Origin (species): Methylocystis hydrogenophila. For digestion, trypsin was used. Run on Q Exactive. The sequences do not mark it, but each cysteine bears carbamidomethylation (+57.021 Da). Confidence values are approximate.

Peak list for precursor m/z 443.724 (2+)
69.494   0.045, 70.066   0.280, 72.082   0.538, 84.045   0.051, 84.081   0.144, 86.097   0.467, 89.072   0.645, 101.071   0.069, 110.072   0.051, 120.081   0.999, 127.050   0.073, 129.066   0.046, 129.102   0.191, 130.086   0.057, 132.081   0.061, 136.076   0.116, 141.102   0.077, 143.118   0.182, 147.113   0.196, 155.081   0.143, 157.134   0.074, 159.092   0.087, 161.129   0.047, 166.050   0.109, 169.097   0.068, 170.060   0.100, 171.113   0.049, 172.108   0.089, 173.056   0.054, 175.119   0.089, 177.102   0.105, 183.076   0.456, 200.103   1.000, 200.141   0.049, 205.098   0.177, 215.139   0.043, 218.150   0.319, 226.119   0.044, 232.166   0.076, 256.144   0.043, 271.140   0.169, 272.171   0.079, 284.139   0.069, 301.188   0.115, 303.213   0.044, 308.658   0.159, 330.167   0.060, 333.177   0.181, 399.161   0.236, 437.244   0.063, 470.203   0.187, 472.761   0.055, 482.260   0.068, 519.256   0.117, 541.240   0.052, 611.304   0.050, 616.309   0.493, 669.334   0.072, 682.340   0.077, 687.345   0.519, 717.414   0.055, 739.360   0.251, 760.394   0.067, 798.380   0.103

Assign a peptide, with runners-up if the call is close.
AQAPWDAK
Match probability: 0.99

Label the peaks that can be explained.
ion	m/z
imm. P	70.066
imm. Q-NH3	84.045
imm. K-NH3	84.081
imm. Q	101.071
y1-H2O	129.102
y1-NH3	130.086
y1	147.113
imm. W	159.092
a2	172.108
b2-NH3	183.076
b2	200.103
y2-H2O	200.141
y2	218.150
b3	271.140
y5(2+)	308.658
y3	333.177
internal APWD	470.203
y4	519.256
y5	616.309
y6-H2O	669.334
y6	687.345
y7-NH3	798.380

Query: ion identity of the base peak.
The ion b2 accounts for m/z 200.103: the first 2 residues (AQ), charge 1+.

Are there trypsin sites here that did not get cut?
Missed cleavages: none.

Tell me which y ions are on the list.
y1, y2, y3, y4, y5 and y6.

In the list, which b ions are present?
b2 and b3.